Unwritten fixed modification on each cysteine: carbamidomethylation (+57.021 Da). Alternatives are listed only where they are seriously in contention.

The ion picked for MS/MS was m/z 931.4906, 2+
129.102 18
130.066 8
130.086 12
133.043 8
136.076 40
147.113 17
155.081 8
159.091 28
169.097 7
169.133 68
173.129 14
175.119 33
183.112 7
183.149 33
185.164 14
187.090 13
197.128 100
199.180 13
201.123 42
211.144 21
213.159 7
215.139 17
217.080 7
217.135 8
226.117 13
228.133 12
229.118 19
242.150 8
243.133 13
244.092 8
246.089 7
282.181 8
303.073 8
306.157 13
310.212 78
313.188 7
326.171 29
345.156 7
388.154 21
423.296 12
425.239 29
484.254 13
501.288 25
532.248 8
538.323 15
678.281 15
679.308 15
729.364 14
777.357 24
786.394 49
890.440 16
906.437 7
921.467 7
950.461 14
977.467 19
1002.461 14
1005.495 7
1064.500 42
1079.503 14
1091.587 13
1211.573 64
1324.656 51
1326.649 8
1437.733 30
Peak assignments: y1 175.119 | y2 306.157 | y5 678.281 | y6 777.357 | y7 890.440 | y8 977.467 | y9 1064.500 | y10 1211.573 | y11 1324.656 | y12 1437.733 | b2 229.118 | b3 326.171 | b4 425.239 | b5 538.323 | a2 201.123 | int(IPV) 310.212 | int(IPVI) 423.296
Top hit: DIPVIIFSSLVNEEMR
Probability correct: 0.99
PTMs: none
Calculated mass: 1860.9655 Da
Precursor mass error: +0.6 ppm
Explained intensity: 40%
Cleavages seen: 12 of 15
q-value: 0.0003
Observed mass: 1860.967 Da

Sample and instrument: Recorded for this sample: organism: human gut metagenome; material: feces. The digesting enzyme was trypsin. Mass spectrometer: Q Exactive HF.